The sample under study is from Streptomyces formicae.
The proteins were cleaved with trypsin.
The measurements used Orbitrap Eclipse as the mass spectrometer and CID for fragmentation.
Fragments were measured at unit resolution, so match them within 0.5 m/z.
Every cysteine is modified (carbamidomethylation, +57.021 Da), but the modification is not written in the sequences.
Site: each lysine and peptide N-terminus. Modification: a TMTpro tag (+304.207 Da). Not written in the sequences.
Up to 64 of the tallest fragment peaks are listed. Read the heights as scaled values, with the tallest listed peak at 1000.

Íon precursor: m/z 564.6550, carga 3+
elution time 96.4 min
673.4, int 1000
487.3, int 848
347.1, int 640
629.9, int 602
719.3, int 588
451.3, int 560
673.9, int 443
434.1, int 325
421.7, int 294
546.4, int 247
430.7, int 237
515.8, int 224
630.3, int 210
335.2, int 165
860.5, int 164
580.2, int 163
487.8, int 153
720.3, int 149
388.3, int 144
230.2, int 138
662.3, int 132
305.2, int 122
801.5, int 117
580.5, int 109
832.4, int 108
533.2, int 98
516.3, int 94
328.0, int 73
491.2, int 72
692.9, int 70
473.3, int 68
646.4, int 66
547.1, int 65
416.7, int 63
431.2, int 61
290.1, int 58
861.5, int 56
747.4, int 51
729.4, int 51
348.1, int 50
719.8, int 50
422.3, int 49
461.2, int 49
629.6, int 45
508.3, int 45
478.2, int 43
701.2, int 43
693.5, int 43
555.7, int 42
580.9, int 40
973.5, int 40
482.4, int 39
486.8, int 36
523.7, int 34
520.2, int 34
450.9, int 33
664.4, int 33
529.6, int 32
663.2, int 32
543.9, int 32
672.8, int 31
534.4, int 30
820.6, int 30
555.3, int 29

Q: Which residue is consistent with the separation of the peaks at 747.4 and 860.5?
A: The gap is 113.1, which matches leucine or isoleucine (L/I), residue mass 113.1.

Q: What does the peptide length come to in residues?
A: It has 13 residues.

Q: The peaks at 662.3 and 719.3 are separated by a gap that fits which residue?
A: It works out to 57.0, which fits glycine (G) (residue mass 57.0).

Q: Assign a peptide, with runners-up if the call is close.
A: ELVTLIGEVSGDR [99%]

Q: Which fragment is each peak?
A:
* 673.4 = b10++
* 487.3 = b6++
* 347.1 = y3+
* 629.9 = y12++ or b9++
* 719.3 = y7+
* 434.1 = y4+
* 430.7 = b5++
* 515.8 = b7++
* 860.5 = b5+
* 580.2 = b8++
* 662.3 = y6+
* 832.4 = y8+
* 533.2 = y5+
* 692.9 = b11-H2O++
* 473.3 = y9++
* 646.4 = b3+
* 416.7 = y8++
* 290.1 = y2+
* 861.5 = b5+ isotope
* 747.4 = b4+
* 729.4 = b4-H2O+
* 701.2 = y7-H2O+
* 973.5 = b6+
* 523.7 = y10++
* 664.4 = b10-H2O++
* 663.2 = y6+ isotope

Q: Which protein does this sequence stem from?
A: UDP-glucose 4-epimerase (KY5_7125c, A0A291QL03), residues 259 to 271.